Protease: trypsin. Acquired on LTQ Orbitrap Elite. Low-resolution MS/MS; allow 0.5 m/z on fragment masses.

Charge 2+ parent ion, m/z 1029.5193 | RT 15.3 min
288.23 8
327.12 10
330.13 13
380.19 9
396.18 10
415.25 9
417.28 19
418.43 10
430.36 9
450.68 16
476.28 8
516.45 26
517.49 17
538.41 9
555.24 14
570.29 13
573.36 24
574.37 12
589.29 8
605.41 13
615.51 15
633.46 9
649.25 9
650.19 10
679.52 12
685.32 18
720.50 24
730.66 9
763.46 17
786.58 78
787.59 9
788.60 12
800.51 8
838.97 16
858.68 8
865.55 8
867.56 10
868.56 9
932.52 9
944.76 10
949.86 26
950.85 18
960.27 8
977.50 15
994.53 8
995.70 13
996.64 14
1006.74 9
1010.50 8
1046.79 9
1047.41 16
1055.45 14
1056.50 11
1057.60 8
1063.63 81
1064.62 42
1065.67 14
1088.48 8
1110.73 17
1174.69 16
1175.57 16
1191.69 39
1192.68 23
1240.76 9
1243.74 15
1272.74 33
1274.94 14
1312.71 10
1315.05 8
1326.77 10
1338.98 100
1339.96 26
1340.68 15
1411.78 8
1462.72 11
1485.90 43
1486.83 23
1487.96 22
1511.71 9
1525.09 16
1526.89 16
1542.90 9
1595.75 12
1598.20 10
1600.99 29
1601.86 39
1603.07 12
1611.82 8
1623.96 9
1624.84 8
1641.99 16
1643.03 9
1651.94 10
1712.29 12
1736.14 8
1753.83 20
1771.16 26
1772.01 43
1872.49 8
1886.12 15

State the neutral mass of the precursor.
2057.024 Da. Working: subtract the proton mass 1.00728 from the m/z, then multiply by 2.

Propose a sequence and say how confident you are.
SELKDFFQNYGNVVELR
Match probability: 0.99

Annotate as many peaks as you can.
y2: 288.23
y3: 417.28
y4: 516.45
y5: 615.51
y7: 786.58
y8: 949.86
y9: 1063.63
y10: 1191.69
y11: 1338.98
y12: 1485.90
y13: 1600.99
b3: 330.13
b5: 573.36
b6: 720.50
b7: 867.56
b8: 995.70
b10: 1272.74
b13: 1542.90
b14: 1641.99
b15: 1771.16
y10-NH3: 1174.69
b11-NH3: 1312.71
b14-H2O: 1623.96
a4: 430.36
b5+i: 574.37
y7+i: 787.59
y8+i: 950.85
y9+i: 1064.62
y10+i: 1192.68
y11+i: 1339.96
y12+i: 1486.83
b14-H2O+i: 1624.84
b14+i: 1643.03

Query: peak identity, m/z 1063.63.
The ion observed at m/z 1063.63 is y9. It represents the last 9 residues (NYGNVVELR), charge 1+.

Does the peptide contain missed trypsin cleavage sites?
1, C-terminal to K4.

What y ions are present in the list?
y2, y3, y4, y5, y7, y8, y9, y10, y11, y12 and y13.